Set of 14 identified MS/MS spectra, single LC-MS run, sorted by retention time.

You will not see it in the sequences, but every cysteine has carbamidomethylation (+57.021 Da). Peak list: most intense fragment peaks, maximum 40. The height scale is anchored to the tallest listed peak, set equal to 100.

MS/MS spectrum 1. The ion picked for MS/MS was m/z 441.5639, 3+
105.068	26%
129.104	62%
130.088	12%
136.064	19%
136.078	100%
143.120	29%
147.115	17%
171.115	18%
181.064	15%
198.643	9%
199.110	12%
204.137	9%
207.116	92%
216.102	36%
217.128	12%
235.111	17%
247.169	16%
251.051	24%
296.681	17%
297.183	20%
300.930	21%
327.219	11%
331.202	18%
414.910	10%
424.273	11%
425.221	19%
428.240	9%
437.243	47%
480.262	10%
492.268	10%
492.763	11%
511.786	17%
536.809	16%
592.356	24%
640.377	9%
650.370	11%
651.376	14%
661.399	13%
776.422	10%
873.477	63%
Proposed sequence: AYSQPDGSEIKK
Estimated confidence: 0.90
PTMs: none
Cleavages seen: 5 of 11
Taxon: Brochothrix thermosphacta
Annotated peaks: 136.078 [imm Y], 207.116 [a2], 873.477 [y8], 129.104 [y1-H2O], 437.243 [y8^2+], 216.102 [SQ internal], 331.202 [y6^2+], 235.111 [b2], 147.115 [y1], 661.399 [y6], 130.088 [y1-NH3], 492.763 [y9-NH3^2+], 492.268 [y9-H2O^2+], 776.422 [y7], 428.240 [y8-H2O^2+]

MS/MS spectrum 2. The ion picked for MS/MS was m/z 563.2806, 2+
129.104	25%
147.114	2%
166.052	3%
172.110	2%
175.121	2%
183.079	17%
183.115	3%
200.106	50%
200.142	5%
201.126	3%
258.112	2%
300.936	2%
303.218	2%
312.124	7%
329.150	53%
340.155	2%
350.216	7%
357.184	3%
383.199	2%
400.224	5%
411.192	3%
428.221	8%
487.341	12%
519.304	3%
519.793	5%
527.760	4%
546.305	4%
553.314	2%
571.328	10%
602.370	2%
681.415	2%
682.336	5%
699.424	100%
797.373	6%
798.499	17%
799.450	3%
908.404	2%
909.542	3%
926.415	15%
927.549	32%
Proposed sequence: AKEDTFMQR
Estimated confidence: 0.90
PTMs: none
Cleavages seen: 5 of 8
Taxon: Brochothrix thermosphacta
Annotated peaks: 926.415 [y7], 797.373 [y6], 200.142 [b2], 682.336 [y5], 527.760 [y8^2+], 183.115 [b2-NH3], 908.404 [y7-H2O], 175.121 [y1]

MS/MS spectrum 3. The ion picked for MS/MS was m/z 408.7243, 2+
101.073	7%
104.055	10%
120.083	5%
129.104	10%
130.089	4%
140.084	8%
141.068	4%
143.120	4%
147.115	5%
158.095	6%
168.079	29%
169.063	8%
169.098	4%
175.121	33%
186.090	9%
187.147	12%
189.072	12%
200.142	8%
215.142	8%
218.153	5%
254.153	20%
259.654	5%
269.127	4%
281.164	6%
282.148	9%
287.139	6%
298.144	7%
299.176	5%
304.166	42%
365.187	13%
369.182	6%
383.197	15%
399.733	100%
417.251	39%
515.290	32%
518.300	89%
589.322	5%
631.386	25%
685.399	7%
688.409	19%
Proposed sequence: MGIPAEAK
Estimated confidence: 0.90
PTMs: none
Cleavages seen: 5 of 7
Annotated peaks: 515.290 [y5], 189.072 [b2], 104.055 [imm M], 129.104 [y1-H2O], 200.142 [y2-H2O], 685.399 [y7], 147.115 [y1], 218.153 [y2], 130.089 [y1-NH3]

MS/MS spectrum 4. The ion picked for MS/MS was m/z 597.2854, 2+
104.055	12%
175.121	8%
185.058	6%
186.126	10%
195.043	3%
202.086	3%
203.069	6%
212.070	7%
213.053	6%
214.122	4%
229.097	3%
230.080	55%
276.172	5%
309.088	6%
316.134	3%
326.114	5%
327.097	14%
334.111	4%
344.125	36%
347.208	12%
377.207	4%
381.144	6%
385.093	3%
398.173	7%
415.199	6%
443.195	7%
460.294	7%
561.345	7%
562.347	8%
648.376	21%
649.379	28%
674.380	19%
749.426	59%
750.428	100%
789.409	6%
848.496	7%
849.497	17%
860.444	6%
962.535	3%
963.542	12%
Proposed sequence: SDMADPSITEK
Estimated confidence: 0.90
PTMs: none
Cleavages seen: 5 of 10
Taxon: Brochothrix thermosphacta
Annotated peaks: 674.380 [y6], 104.055 [imm M], 203.069 [b2], 860.444 [y8], 185.058 [b2-H2O], 789.409 [y7], 334.111 [b3], 377.207 [y3]
Probable co-eluting peptide: DNNVTSTIATR, charge 2, m/z 596.31; its peaks: 175.121 [y1], 230.080 [b2], 276.172 [y2], 344.125 [b3], 347.208 [y3], 443.195 [b4], 460.294 [y4], 561.345 [y5], 648.376 [y6], 749.426 [y7], 848.496 [y8], 962.535 [y9]

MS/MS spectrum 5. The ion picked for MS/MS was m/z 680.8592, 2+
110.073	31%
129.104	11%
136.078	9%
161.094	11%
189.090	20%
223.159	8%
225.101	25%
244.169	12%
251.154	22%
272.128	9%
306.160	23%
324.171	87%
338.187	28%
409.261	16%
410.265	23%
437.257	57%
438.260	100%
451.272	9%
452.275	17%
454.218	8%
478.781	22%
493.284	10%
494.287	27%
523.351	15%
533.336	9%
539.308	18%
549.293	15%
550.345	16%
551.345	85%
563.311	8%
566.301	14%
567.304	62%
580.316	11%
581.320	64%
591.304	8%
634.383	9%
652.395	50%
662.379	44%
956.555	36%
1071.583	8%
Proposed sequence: STTDPTTQIATPK
Estimated confidence: 0.90
PTMs: none
Cleavages seen: 4 of 12
Annotated peaks: 956.555 [y9], 478.781 [y9^2+], 189.090 [b2], 244.169 [y2], 129.104 [y1-H2O], 161.094 [a2], 272.128 [b3-H2O], 1071.583 [y10]

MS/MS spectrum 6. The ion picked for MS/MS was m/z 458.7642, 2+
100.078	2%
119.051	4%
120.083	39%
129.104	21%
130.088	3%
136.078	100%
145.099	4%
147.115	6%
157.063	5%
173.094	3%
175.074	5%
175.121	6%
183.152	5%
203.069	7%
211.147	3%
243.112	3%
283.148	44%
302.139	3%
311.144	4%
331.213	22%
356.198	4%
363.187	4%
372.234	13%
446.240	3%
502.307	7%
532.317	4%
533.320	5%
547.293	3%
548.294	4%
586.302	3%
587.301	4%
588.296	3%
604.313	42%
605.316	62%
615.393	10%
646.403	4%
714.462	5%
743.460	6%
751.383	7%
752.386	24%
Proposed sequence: SDVINQIK
Estimated confidence: 0.90
PTMs: none
Cleavages seen: 4 of 7
Taxon: Brochothrix thermosphacta
Annotated peaks: 129.104 [y1-H2O], 615.393 [y5], 502.307 [y4], 203.069 [b2], 147.115 [y1], 714.462 [y6], 175.074 [a2], 130.088 [y1-NH3], 302.139 [b3]

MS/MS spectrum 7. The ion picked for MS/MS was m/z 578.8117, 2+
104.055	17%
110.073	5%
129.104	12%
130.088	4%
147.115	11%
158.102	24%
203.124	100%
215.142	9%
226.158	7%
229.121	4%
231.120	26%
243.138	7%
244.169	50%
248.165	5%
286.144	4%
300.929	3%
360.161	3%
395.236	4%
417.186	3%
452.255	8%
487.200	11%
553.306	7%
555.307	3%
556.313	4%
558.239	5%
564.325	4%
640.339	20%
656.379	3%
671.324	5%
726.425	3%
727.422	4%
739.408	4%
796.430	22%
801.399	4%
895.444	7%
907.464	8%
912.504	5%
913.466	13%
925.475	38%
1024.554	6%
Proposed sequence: ELLAHSFDPK
Estimated confidence: 0.99
PTMs: none
Cleavages seen: 5 of 9
Taxon: Brochothrix thermosphacta
Annotated peaks: 244.169 [y2], 129.104 [y1-H2O], 487.200 [HSFD internal], 147.115 [y1], 215.142 [a2], 226.158 [y2-H2O], 895.444 [b8-H2O], 243.138 [b2], 110.073 [imm H], 130.088 [y1-NH3], 801.399 [y7], 564.325 [b5], 360.161 [FDP internal]

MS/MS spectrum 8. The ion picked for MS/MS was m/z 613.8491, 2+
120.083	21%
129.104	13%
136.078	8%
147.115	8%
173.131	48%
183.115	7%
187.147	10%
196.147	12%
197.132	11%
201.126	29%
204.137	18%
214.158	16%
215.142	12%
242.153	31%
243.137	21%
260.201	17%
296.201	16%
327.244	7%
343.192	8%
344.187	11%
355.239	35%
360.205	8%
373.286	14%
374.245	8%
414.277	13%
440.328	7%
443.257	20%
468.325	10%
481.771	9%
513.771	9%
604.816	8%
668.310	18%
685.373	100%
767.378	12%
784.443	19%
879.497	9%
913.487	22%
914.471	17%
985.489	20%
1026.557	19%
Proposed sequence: VTIEVPVEGQR
Estimated confidence: 0.99
PTMs: none
Cleavages seen: 5 of 10
Annotated peaks: 685.373 [y6], 173.131 [a2], 201.126 [b2], 913.487 [y8], 243.137 [IE internal], 443.257 [b4], 784.443 [y7], 296.201 [b3-H2O], 215.142 [TI internal], 344.187 [TIE internal], 197.132 [VP internal], 187.147 [TI-CO internal], 343.192 [y6^2+], 360.205 [y3], 183.115 [b2-H2O]

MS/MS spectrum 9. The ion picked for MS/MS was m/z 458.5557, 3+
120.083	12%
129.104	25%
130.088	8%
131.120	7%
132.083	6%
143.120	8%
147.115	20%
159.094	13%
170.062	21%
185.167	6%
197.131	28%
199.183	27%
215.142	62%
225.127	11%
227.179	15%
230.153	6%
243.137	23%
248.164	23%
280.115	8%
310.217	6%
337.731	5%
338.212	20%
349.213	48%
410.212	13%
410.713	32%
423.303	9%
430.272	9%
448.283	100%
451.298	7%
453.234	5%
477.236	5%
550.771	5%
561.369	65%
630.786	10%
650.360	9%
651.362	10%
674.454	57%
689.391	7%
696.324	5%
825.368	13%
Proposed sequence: LCFKEQDMFR
Estimated confidence: 0.90
PTMs: only the fixed ones
Cleavages seen: 6 of 9
Annotated peaks: 825.368 [y6], 120.083 [imm F], 630.786 [y9^2+], 696.324 [y5], 477.236 [y7^2+], 453.234 [y3], 550.771 [y8^2+]

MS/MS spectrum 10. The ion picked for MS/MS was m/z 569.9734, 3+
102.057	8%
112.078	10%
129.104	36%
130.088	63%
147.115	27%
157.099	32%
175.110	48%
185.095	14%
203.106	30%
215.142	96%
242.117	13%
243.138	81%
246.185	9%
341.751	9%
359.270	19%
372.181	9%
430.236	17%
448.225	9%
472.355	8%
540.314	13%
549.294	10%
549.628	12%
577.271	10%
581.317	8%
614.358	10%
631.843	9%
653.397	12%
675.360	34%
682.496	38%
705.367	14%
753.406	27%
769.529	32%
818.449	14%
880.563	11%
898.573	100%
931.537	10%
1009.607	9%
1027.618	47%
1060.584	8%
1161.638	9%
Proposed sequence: TTGVSTTELLKEWDK
Estimated confidence: 0.99
PTMs: none
Cleavages seen: 11 of 14
Taxon: Brochothrix thermosphacta
Annotated peaks: 130.088 [y1-NH3], 175.110 [a2], 129.104 [y1-H2O], 675.360 [y11^2+], 203.106 [b2], 753.406 [y13^2+], 147.115 [y1], 705.367 [y5], 185.095 [b2-H2O], 818.449 [y6], 242.117 [b3-H2O], 577.271 [y4], 931.537 [y7], 631.843 [y10^2+], 448.225 [y3], 1161.638 [y9], 102.057 [imm E], 1060.584 [y8], 581.317 [y9^2+]
Probable co-eluting peptide: IEESPLIIVK, charge 2, m/z 570.86; its peaks: 243.138 [b2], 246.185 [y2], 359.270 [y3], 372.181 [b3], 472.355 [y4], 682.496 [y6], 769.529 [y7], 898.573 [y8], 1027.618 [y9]

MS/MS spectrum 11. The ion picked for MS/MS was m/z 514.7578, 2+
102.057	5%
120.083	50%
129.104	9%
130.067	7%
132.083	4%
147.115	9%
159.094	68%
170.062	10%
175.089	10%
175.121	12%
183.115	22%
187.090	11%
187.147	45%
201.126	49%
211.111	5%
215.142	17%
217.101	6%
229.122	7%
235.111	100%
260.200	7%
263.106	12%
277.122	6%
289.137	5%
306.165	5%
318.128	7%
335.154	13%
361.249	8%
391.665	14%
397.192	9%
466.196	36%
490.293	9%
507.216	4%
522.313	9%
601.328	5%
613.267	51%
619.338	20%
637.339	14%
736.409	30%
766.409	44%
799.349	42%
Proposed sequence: DFFEETLK
Estimated confidence: 0.99
PTMs: none
Cleavages seen: 6 of 7
Taxon: Brochothrix thermosphacta
Annotated peaks: 235.111 [a2], 120.083 [imm F], 766.409 [y6], 619.338 [y5], 263.106 [b2], 490.293 [y4], 147.115 [y1], 129.104 [y1-H2O], 361.249 [y3], 260.200 [y2], 102.057 [imm E], 601.328 [y5-H2O], 507.216 [FEET internal]

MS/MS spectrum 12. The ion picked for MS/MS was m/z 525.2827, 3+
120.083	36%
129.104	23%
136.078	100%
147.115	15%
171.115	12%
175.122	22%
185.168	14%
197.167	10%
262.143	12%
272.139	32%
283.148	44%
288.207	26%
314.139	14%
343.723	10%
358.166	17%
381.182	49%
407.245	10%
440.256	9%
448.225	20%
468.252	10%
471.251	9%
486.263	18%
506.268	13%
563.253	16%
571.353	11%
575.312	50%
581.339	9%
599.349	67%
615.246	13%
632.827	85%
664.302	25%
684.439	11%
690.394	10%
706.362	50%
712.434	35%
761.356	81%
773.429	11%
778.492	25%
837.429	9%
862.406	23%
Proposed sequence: KIEDLITPTDWDK
Estimated confidence: 0.99
PTMs: none
Cleavages seen: 9 of 12
Annotated peaks: 761.356 [y6], 599.349 [b5], 381.182 [y6^2+], 712.434 [b6], 664.302 [y5], 129.104 [y1-H2O], 862.406 [y7], 448.225 [y3], 486.263 [b4], 358.166 [IED internal], 563.253 [y4], 147.115 [y1], 314.139 [PTD internal], 615.246 [PTDWD internal], 262.143 [y2], 571.353 [a5], 684.439 [a6], 407.245 [b7^2+], 468.252 [b4-H2O], 581.339 [b5-H2O], 471.251 [IEDL internal]

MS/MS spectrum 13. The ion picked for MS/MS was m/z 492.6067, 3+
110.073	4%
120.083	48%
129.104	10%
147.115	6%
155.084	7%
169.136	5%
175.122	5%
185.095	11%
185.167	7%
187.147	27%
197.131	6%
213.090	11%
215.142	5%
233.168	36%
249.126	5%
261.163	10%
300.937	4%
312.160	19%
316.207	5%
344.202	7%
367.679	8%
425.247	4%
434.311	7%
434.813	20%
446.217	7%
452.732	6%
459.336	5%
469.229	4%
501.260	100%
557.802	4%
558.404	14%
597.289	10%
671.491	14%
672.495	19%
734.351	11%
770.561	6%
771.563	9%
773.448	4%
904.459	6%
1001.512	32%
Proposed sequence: LFTIPGLHQMYR
Estimated confidence: 0.99
PTMs: none
Cleavages seen: 8 of 11
Taxon: Brochothrix thermosphacta
Annotated peaks: 501.260 [y8^2+], 120.083 [imm F], 233.168 [a2], 1001.512 [y8], 187.147 [TI-CO internal], 734.351 [y5], 261.163 [b2], 597.289 [y4], 367.679 [y5^2+], 155.084 [PG internal], 344.202 [b3-H2O], 197.131 [TI-H2O internal], 452.732 [y7^2+], 904.459 [y7], 215.142 [TI internal], 249.126 [FT internal], 175.122 [y1], 557.802 [y9^2+], 110.073 [imm H], 469.229 [y3]

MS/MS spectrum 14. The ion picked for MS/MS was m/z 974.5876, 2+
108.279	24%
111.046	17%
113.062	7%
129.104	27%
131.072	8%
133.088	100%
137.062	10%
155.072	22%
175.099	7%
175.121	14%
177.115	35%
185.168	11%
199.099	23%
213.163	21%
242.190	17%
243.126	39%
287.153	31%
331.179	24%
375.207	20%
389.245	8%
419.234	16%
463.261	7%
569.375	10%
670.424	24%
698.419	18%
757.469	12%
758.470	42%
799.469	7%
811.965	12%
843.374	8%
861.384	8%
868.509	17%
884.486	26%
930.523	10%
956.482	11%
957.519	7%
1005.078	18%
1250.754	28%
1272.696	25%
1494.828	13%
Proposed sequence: VILKDEPLLQEPLALEK
Estimated confidence: 0.99
PTMs: none
Cleavages seen: 8 of 16
Taxon: Brochothrix thermosphacta
Annotated peaks: 1250.754 [y11], 129.104 [y1-H2O], 670.424 [y6], 213.163 [b2], 698.419 [b6], 868.509 [y15^2+], 1494.828 [y13], 811.965 [y14^2+], 185.168 [a2], 569.375 [b5], 389.245 [y3], 799.469 [y7]

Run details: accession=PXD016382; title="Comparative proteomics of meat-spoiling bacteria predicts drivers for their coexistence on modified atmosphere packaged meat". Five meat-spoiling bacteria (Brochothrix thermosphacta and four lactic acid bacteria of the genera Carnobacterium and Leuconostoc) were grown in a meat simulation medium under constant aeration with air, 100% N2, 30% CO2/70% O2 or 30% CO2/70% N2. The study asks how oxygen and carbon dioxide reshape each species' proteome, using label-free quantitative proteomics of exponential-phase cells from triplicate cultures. Sample details: material: bacterial cells; medium: meat simulation medium; time: exponential growth phase. Enzyme used for proteolysis: trypsin. Spectra were acquired by HCD fragmentation; the instrument was Q Exactive HF-X.